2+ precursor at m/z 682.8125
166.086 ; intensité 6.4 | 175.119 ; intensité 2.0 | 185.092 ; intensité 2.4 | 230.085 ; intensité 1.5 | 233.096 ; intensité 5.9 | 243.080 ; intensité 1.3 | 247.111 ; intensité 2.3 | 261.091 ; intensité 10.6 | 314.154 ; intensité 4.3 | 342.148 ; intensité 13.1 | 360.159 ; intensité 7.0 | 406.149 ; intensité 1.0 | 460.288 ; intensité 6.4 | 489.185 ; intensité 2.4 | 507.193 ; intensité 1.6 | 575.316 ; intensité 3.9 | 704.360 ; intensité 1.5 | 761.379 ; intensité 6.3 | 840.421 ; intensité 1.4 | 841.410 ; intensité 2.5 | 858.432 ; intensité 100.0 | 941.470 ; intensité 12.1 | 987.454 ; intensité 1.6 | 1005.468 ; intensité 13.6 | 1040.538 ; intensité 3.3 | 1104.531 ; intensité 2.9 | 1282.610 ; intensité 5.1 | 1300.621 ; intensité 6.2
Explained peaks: [(175.119, "y1"), (233.096, "a2"), (243.080, "b2-H2O"), (247.111, "int VM(ox)"), (261.091, "b2"), (342.148, "b3-H2O"), (360.159, "b3"), (460.288, "y4"), (489.185, "b4-H2O"), (507.193, "b4"), (575.316, "y5"), (704.360, "y6"), (761.379, "y7"), (840.421, "y8-H2O"), (841.410, "y8-NH3"), (858.432, "y8"), (941.470, "y9-CH4SO"), (987.454, "y9-H2O"), (1005.468, "y9"), (1040.538, "y10-CH4SO"), (1104.531, "y10")]
Proposed sequence: EMVM(ox)PGEDATLR [high, 99%]
Mass error: -0.5 ppm; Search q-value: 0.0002; Organism: Trichoplusia ni; Measured neutral mass: 1363.610 Da

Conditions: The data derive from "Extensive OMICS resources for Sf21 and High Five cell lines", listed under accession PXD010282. The study's record names Spodoptera frugiperda and Trichoplusia ni. Conditions of this sample: strain: High Five; material: cells; extract: tryptic peptides, high pH reversed-phase prefractionated; method: MaxQuant Andromeda peak list, HCD FTMS. For digestion, trypsin was used. Fragment peaks have been charge-reduced to 1+ wherever their charge could be determined.